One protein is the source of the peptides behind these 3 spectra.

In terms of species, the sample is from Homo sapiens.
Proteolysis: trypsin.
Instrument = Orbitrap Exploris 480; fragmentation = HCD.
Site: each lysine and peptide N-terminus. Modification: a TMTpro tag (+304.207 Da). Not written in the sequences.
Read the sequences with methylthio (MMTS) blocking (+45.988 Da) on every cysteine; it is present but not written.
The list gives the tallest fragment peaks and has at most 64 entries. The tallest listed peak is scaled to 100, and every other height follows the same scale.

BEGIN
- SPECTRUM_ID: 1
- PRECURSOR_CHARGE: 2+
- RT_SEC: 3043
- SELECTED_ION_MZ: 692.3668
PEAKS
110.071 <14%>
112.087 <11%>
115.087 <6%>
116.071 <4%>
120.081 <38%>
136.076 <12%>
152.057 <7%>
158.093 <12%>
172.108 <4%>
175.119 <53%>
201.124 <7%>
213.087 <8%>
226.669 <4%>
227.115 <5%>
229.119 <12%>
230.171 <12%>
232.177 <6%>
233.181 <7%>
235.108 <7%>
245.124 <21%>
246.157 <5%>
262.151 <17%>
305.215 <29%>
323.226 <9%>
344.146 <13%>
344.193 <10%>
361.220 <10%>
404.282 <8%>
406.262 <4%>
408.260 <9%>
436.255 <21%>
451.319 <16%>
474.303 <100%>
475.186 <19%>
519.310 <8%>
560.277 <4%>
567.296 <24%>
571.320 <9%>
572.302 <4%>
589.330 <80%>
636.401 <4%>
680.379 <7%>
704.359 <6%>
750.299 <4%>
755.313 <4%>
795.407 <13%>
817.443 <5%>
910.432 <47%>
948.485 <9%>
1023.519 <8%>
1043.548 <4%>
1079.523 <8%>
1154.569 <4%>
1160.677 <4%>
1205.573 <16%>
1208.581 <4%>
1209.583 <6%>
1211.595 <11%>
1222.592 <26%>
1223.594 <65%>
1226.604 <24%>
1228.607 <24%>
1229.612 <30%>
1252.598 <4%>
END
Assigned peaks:
112.087 immonium R-NH3
158.093 y1-NH3
175.119 y1
201.124 internal LD-CO
229.119 internal LD
245.124 y2-NH3
262.151 y2
305.215 whole tag
344.146 internal LDD
344.193 y3-NH3
361.220 y3
408.260 a1
436.255 b1
474.303 y4
475.186 internal MLDD
567.296 b2
571.320 y5-H2O
572.302 y5-NH3
589.330 y5
680.379 b3
704.359 y6
795.407 b4
817.443 y7
910.432 b5
948.485 y8
1023.519 b6
Peptide: MMLDDIVSR
ID confidence: high, 99%

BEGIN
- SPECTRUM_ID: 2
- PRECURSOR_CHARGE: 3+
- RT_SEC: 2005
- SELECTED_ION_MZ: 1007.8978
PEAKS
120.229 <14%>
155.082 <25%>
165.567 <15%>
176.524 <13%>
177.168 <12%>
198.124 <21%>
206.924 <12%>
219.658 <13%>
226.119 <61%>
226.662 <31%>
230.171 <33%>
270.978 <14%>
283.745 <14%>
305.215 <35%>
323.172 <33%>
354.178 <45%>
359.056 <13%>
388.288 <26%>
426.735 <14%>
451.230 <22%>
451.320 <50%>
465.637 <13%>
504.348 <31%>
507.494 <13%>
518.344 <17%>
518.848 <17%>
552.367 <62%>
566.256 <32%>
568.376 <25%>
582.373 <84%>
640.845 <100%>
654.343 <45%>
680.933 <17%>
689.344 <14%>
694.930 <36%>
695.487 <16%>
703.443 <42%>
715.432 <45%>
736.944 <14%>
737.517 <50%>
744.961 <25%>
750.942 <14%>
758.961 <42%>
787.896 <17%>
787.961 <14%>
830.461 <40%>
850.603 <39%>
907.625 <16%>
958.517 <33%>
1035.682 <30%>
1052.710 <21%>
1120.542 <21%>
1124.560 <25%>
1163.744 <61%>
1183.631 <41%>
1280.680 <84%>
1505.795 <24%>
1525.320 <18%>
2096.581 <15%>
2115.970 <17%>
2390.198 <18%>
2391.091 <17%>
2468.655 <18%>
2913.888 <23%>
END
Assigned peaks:
155.082 internal PG
198.124 internal QP-CO
226.119 internal QP
305.215 whole tag
323.172 internal PPQ
354.178 internal QQP
451.230 internal PQQP
451.320 y1
518.344 b4++
518.848 b4++ isotope
552.367 y2
566.256 internal PPQQD
582.373 b5++
640.845 y8++
694.930 b7++
715.432 y3
737.517 b1
758.961 b8++
830.461 y4
850.603 b2
907.625 b3
958.517 y5
1035.682 b4
1163.744 b5
1183.631 y7
1280.680 y8
1505.795 y11
Peptide: KIGQQPQQPGAPPQQDYTK
ID confidence: high, 99%

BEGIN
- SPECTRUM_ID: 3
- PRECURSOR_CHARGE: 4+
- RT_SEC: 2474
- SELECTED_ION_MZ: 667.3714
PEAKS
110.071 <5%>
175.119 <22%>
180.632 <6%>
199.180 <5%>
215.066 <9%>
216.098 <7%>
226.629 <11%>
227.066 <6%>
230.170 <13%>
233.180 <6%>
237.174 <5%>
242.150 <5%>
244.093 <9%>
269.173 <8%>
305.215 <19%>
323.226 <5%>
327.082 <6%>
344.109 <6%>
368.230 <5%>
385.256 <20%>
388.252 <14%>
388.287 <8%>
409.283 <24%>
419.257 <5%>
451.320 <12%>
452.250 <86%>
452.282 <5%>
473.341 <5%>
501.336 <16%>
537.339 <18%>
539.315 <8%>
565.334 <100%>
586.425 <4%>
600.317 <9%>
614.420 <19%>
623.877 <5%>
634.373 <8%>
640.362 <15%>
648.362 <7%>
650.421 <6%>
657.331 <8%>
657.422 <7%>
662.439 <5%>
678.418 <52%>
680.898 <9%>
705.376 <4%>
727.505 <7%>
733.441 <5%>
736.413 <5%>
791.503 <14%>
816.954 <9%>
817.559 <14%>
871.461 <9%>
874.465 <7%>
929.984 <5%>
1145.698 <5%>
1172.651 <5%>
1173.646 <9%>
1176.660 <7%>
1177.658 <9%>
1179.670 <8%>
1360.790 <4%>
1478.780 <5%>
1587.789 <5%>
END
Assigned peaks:
175.119 y1
216.098 internal SQ
242.150 internal IQ
244.093 internal QD
305.215 whole tag
368.230 y3-NH3
385.256 y3
409.283 y4++
452.250 b1
501.336 b2-CH4SO
537.339 a2
565.334 b2
614.420 b3-CH4SO
623.877 y8++
650.421 a3
678.418 b3
680.898 y9++
727.505 b4-CH4SO
736.413 y10-NH3++
791.503 b4
816.954 y12++
817.559 y4
874.465 y13++
929.984 y14-NH3++
1145.698 y7
1360.790 y9
Peptide: M(+15.99)ILIQDGSQNTNVDKPLR
ID confidence: high, 99%

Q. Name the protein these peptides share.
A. Far upstream element-binding protein 2 (KHSRP, Q92945).

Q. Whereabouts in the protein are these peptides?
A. MMLDDIVSR (206-214), MILIQDGSQNTNVDKPLR (267-284), KIGQQPQQPGAPPQQDYTK (628-646).

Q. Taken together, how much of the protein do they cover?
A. 46 of 711 residues (6%).